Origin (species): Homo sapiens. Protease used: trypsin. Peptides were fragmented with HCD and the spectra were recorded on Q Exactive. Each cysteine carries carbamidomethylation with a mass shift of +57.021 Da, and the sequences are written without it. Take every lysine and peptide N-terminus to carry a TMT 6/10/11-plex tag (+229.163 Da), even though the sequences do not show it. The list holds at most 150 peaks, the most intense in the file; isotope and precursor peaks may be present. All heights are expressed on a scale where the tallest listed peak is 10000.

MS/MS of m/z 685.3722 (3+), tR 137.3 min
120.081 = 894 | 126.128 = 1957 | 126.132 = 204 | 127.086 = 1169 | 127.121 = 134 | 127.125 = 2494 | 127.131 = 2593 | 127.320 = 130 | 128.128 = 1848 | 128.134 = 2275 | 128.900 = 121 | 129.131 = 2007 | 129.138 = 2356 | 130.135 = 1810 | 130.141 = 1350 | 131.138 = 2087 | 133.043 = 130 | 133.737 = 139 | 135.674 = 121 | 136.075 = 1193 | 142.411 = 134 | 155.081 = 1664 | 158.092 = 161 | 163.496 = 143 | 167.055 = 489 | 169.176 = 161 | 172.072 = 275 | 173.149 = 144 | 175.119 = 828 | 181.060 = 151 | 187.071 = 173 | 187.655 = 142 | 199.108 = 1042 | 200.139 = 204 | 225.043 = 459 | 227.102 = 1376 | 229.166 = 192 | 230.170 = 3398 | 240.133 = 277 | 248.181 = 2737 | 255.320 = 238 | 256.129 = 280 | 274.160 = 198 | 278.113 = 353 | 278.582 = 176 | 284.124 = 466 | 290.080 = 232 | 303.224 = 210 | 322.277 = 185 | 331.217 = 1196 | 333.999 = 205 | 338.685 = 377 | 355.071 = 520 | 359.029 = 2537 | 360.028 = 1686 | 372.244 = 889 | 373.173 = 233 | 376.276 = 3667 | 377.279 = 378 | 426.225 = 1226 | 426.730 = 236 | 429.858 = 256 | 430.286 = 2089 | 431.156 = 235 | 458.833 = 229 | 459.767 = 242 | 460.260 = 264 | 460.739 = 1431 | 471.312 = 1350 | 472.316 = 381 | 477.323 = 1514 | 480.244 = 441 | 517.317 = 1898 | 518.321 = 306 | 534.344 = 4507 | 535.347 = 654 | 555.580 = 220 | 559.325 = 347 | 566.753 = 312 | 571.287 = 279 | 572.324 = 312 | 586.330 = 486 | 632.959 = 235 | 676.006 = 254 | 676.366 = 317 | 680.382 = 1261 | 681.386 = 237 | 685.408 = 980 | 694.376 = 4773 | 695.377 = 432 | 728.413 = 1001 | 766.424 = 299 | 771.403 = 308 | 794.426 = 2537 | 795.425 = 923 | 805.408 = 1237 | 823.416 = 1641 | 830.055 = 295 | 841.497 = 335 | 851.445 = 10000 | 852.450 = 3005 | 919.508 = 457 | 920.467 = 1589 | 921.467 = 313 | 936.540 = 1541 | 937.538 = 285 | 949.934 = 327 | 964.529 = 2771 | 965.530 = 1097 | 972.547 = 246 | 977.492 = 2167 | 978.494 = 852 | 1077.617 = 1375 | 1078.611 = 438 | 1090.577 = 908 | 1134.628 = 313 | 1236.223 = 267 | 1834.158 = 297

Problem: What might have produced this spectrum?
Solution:
#1 TVSYNGILGPECGTK (confidence 99%)

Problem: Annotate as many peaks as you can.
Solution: 376.276: y1, 477.323: y2, 534.344: y3, 694.376: y4, 823.416: y5, 920.467: y6, 460.739: y6²⁺, 977.492: y7, 1090.577: y8, 331.217: b1, 430.286: b2, 517.317: b3, 680.382: b4, 794.426: b5, 851.445: b6, 964.529: b7, 1077.617: b8, 1134.628: b9, 676.366: y4-H2O, 338.685: y4-H2O²⁺, 805.408: y5-H2O, 480.244: y7-H2O²⁺, 303.224: a1, 766.424: a5, 936.540: a7, 127.086: int. GP-CO, 155.081: int. GP, 172.072: int. NG, 199.108: int. PE-CO, 227.102: int. PE, 278.113: int. YN, 284.124: int. GPE, 290.080: int. EC, 133.043: immonium C(cam), 136.075: immonium Y, 230.170: whole tag, 126.128: reporter, 126.132: reporter, 127.121: reporter, 127.125: reporter, 127.131: reporter, 128.128: reporter, 128.134: reporter, 129.131: reporter, 129.138: reporter, 130.135: reporter, 130.141: reporter, 131.138: reporter, 377.279: y1 isotope, 518.321: b3 isotope, 535.347: y3 isotope, 681.386: b4 isotope, 695.377: y4 isotope, 795.425: b5 isotope, 852.450: b6 isotope, 921.467: y6 isotope, 937.538: a7 isotope, 965.530: b7 isotope, 978.494: y7 isotope, 1078.611: b8 isotope

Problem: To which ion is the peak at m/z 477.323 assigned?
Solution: m/z 477.323 is identified as y2, representing the last 2 residues (TK), charge 1+.